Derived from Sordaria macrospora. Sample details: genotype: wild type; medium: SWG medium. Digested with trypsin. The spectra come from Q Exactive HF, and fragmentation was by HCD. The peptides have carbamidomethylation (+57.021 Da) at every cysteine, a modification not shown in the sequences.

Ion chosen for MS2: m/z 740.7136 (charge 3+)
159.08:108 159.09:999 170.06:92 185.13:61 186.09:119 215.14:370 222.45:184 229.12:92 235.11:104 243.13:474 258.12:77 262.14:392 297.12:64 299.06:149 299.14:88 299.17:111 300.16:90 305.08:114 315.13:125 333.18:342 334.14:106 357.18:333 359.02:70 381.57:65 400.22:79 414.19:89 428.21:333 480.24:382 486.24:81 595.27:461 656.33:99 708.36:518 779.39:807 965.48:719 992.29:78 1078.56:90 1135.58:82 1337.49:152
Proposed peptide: LENAIDLGTGTGLWAIDFADK, very strong
Mods: none
Chemical formula: C100H154N24O33
Protein match: S-adenosyl-L-methionine-dependent methyltransferase (SMACR_12882, A0A8S8ZDQ9)
Position in protein: 52-72
Observed mass: 2219.119 Da
Termini: one end was not made by the enzyme
Peak identities: imm(W) = 159.09; y7 = 779.39; y8 = 965.48; y6 = 708.36; b2 = 243.13; y5 = 595.27; y2 = 262.14; y4 = 480.24; a2 = 215.14; y3 = 333.18; b3 = 357.18; b4 = 428.21; int. ENA = 315.13; int. NA = 186.09; int. NAI = 299.17; int. GT = 159.08; int. DFA = 334.14; b6 = 656.33; int. ID = 229.12; y9 = 1078.56; int. AID = 300.16; y10 = 1135.58; int. WAID = 486.24; a4 = 400.22; int. WA = 258.12; int. ENA-18 = 297.12; int. AI = 185.13